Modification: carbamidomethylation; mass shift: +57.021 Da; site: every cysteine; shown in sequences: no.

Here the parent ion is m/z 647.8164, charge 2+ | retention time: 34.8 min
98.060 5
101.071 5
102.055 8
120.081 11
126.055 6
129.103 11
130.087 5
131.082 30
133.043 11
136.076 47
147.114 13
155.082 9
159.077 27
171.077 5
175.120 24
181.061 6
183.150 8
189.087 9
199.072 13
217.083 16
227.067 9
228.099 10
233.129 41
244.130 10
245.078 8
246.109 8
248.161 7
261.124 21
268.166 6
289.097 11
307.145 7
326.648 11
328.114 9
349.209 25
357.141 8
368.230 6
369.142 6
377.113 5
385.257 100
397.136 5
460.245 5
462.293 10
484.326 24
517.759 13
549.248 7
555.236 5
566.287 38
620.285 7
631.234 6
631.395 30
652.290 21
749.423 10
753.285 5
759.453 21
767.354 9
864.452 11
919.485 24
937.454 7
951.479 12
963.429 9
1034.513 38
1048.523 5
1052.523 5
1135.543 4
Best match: YPPGLFANQCK, probability 0.99
Molecular formula: C59H87N15O16S
Error: +0.5 ppm
Intensity explained: 33%
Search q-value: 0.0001
Precursor neutral mass: 1293.618 Da
Peak assignments: 147.114 -> y1+, 307.145 -> y2+, 549.248 -> y4+, 620.285 -> y5+, 767.354 -> y6+, 937.454 -> y8+, 1034.513 -> y9+, 517.759 -> y9++, 566.287 -> y10++, 261.124 -> b2+, 129.103 -> y1-H2O+, 130.087 -> y1-NH3+, 233.129 -> a2+, 268.166 -> int(PGL), 101.071 -> imm. Q, 120.081 -> imm. F, 133.043 -> imm. C(cam), 136.076 -> imm. Y
Likely co-fragmented peptide: SASECQFVPLR, charge 2, m/z 647.32; its peaks: 159.077 -> b2+, 175.120 -> y1+, 246.109 -> b3+, 385.257 -> y3+, 484.326 -> y4+, 631.395 -> y5+, 759.453 -> y6+, 919.485 -> y7+, 1048.523 -> y8+

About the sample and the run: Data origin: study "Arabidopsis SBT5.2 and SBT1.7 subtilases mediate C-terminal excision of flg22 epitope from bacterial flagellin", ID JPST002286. The enzyme used for digestion was trypsin. Which instrument and fragmentation? Q Exactive and HCD.